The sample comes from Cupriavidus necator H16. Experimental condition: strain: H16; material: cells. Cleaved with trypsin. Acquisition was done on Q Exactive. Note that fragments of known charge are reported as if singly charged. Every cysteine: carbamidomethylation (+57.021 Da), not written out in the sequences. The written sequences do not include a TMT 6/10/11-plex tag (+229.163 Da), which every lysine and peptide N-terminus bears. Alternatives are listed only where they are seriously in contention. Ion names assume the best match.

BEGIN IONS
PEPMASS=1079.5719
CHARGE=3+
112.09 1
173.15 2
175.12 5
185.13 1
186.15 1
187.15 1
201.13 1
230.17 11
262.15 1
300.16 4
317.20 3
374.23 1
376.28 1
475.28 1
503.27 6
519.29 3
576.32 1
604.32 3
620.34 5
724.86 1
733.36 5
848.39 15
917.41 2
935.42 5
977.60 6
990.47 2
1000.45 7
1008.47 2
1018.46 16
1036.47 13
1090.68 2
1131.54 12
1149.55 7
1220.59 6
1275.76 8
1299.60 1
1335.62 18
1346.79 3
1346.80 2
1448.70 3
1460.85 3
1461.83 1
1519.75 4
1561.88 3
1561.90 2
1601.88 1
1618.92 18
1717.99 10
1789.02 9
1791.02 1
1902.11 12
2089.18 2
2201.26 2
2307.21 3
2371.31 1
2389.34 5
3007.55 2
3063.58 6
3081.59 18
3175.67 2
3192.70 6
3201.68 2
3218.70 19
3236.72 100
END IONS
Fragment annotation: 175.12 (y1), 262.15 (y2), 519.29 (y5), 620.34 (y6), 977.60 (y7), 1090.68 (y8), 1275.76 (y10), 1346.79 (y11), 1460.85 (y12), 1561.88 (y13), 1618.92 (y14), 1717.99 (y15), 1789.02 (y16), 1902.11 (y17), 2201.26 (y20), 2389.34 (y22), 317.20 (b1), 503.27 (b3), 604.32 (b4), 733.36 (b5), 848.39 (b6), 935.42 (b7), 1036.47 (b8), 1149.55 (b9), 1220.59 (b10), 1335.62 (b11), 1448.70 (b12), 1519.75 (b13), 1601.88 (y14-NH3), 2371.31 (y22-H2O), 917.41 (b7-H2O), 1018.46 (b8-H2O), 1131.54 (b9-H2O), 475.28 (a3), 576.32 (a4), 1008.47 (a8), 3236.72 (precursor), 185.13 (IA internal), 201.13 (SL internal), 300.16 (IAD internal), 112.09 (imm. R-NH3), 230.17 (cleaved tag)
Likeliest peptide: SGETEDSTIADIAVGTNAGQIKTGSLSR, probability 99%
Modified residues: only the fixed ones
Mass error: +0.0 ppm
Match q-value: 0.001
Protein match: Enolase (eno, Q0KCE2)
Taxon: Cupriavidus necator
Precursor neutral mass: 3235.694 Da
Order taken from the database: G2-E3, G19-Q20, G24-L26